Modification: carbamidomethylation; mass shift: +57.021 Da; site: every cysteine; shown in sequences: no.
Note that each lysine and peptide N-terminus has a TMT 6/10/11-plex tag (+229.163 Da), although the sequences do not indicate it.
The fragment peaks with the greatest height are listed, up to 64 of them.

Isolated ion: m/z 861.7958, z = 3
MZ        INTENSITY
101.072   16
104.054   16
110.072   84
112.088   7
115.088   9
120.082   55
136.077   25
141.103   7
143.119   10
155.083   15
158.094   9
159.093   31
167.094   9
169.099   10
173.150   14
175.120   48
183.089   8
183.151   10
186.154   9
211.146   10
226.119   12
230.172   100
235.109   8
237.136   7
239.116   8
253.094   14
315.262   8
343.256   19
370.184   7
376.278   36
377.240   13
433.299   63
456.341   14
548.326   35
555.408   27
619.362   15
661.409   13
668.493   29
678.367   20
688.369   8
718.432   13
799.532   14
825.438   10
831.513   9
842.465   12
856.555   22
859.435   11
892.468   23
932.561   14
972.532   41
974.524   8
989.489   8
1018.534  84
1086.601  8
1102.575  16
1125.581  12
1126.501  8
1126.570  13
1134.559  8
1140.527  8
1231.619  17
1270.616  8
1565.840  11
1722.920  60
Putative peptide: LLVIMGPCSIHDPQAALEYAR
P(correct): 0.90
Mods: only the fixed ones | Elemental formula: C112[13C]4H188N29[15N]O32S2 | Calculated mass: 2582.3552 Da | Mass error: +4.0 ppm | Backbone bonds with an ion: 9 of 20 | From protein: Phospho-2-dehydro-3-deoxyheptonate aldolase (aroG2, Q0K2A7) | Organism: Cupriavidus necator | Measured neutral mass: 2582.366 Da
What each peak is: whole tag = 230.172; imm H = 110.072; y9 = 1018.534; y1 = 175.120; b4 = 668.493; b3 = 555.408; imm Y = 136.077; b6 = 856.555; b1 = 343.256; imm Q = 101.072; imm M = 104.054; b5 = 799.532; b2 = 456.341; b12 = 1565.840; y1-NH3 = 158.094; y11 = 1270.616; a1 = 315.262; imm R-NH3 = 112.088

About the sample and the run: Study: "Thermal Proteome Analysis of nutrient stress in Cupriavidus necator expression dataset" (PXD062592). Biological source: Cupriavidus necator H16. Proteins were proteolysed with trypsin. Tandem mass spectra were obtained on Q Exactive. Fragments with a clear isotope pattern were recalculated as singly charged ions.